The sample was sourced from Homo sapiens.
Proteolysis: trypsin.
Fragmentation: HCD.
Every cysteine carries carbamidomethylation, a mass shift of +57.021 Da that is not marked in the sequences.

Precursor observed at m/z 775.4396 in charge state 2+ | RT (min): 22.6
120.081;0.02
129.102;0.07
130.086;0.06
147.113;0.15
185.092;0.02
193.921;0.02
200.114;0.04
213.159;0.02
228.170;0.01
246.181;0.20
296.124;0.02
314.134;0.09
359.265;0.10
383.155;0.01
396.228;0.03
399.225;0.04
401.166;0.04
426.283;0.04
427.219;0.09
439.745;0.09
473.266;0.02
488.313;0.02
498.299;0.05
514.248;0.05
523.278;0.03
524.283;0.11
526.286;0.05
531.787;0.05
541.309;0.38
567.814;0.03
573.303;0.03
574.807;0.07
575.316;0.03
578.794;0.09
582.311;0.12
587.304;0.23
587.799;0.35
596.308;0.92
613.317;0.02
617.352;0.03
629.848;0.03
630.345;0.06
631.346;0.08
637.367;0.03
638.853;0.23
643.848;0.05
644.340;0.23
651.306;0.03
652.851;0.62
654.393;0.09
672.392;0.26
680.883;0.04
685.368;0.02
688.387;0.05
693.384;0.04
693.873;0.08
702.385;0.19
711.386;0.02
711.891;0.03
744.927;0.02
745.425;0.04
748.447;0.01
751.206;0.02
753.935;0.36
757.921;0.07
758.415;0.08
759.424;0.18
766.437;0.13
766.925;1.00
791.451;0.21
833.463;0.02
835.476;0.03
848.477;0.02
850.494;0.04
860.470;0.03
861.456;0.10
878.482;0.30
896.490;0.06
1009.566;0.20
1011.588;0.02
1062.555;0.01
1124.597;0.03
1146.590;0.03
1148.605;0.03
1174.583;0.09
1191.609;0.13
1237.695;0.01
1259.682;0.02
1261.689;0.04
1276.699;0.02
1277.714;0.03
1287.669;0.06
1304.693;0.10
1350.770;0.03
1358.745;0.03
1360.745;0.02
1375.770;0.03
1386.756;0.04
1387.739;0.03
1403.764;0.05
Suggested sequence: (carb)-RLIDLHSPSEIVK - almost certain
Modifications: carbamylation on the N-terminus
Elemental formula: C68H116N20O21
Error: +1.5 ppm
Share of listed intensity explained: 77%
Cleavages seen: 10 of 12
From protein: Small ribosomal subunit protein uS10 (RPS20, P60866)
Species: Homo sapiens
Measured neutral mass: 1548.865 Da
Ion assignments: 147.113 (y1+ +K), 246.181 (y2+ +V), 359.265 (y3+ +I), 672.392 (y6+ +PSE), 759.424 (y7+ +S), 896.490 (y8+ +H), 1009.566 (y9+ +L), 1124.597 (y10+ +D), 1350.770 (y12+ +LI), 200.114 (b1+ +(carb)-R), 426.283 (b3+ +LI), 541.309 (b4+ +D), 654.393 (b5+ +L), 791.451 (b6+ +H), 396.228 (b6++), 878.482 (b7+ +S), 439.745 (b7++), 531.787 (b9++ +PS), 1191.609 (b10+ +E), 596.308 (b10++), 1304.693 (b11+ +I), 652.851 (b11++), 1403.764 (b12+ +V), 702.385 (b12++), 129.102 (y1-H2O+), 130.086 (y1-NH3+), 228.170 (y2-H2O+), 524.283 (b4-NH3+), 637.367 (b5-NH3+), 860.470 (b7-H2O+), 861.456 (b7-NH3+), 523.278 (b9-NH3++), 1174.583 (b10-NH3+), 587.304 (b10-H2O++), 587.799 (b10-NH3++), 1287.669 (b11-NH3+), 643.848 (b11-H2O++), 644.340 (b11-NH3++), 693.384 (b12-H2O++), 693.873 (b12-NH3++), 1276.699 (a11+), 1375.770 (a12+), 766.437 (prec-H2O++), 766.925 (prec-NH3++), 185.092 (internal SP), 213.159 (internal IV), 296.124 (internal PSE-H2O), 314.134 (internal PSE), 401.166 (internal SPSE), 427.219 (internal PSEI), 526.286 (internal PSEIV)